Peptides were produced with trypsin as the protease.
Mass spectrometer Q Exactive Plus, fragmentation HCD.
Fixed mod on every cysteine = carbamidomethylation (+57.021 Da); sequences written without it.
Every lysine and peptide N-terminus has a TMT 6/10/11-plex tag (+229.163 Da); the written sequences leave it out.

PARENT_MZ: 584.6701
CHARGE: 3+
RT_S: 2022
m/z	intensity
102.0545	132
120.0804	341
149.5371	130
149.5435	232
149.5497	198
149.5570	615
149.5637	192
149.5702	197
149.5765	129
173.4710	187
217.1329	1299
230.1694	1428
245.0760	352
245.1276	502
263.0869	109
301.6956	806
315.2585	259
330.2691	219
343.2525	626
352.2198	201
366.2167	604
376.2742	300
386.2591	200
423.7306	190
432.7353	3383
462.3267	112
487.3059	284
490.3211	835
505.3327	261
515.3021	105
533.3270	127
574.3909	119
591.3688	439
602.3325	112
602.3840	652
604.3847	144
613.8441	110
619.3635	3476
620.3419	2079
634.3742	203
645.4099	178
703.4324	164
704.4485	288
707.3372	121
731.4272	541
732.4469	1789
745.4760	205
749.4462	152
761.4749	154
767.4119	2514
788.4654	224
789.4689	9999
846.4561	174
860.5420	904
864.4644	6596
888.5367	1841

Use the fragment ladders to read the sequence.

The precursor ion (m/z 584.6701, charge 3+) has a neutral mass of 1750.988 Da.

y series read C-terminus first; origin at water plus a proton (19.018):
y2 263.0869: +244.0691 = a gap that may be D + E, or M(+15.99) + P (this step gives no order)
y3 620.3419: +357.2550 = K(+229.16)
y4 767.4119: +147.0700 = F
y5 864.4644: +97.0525 = P
Between the last y ion and the whole peptide (MH+): 887.53 = an unassigned stretch

b series (read from the N-terminus; start 1.007, a proton):
b1 343.2525: +342.2452 = L/I with the terminal +229.16
b2 490.3211: +147.0686 = F
b3 619.3635: +129.0424 = E
b4 732.4469: +113.0834 = L/I
b5 789.4689: +57.0220 = G
b6 888.5367: +99.0678 = V

Result: LFELGVPFK(244.0691 Da), incomplete where a mass is shown. Mass does not tell L from I, so L stands for either.

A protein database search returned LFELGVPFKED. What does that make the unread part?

244.0691 = ED (calculated 244.070)
Total: 1750.991 Da calculated, 1750.988 Da from the precursor.

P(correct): 99%
Interpreted peaks: 102.05 = E immonium | 120.08 = F immonium | 217.13 = internal PF-CO | 230.17 = intact tag | 245.08 = y2-H2O | 245.13 = internal PF | 263.09 = y2 | 315.26 = a1 | 343.25 = b1 | 423.73 = y5-H2O(2+) | 432.74 = y5(2+) | 462.33 = a2 | 487.31 = internal KE | 490.32 = b2 | 505.33 = internal FK | 591.37 = a3 | 602.33 = y3-H2O | 602.38 = internal PFK | 619.36 = b3 | 620.34 = y3 | 634.37 = internal FKE | 704.45 = a4 | 731.43 = internal PFKE | 732.45 = b4 | 761.47 = a5 | 767.41 = y4 | 789.47 = b5 | 846.46 = y5-H2O | 860.54 = a6 | 864.46 = y5 | 888.54 = b6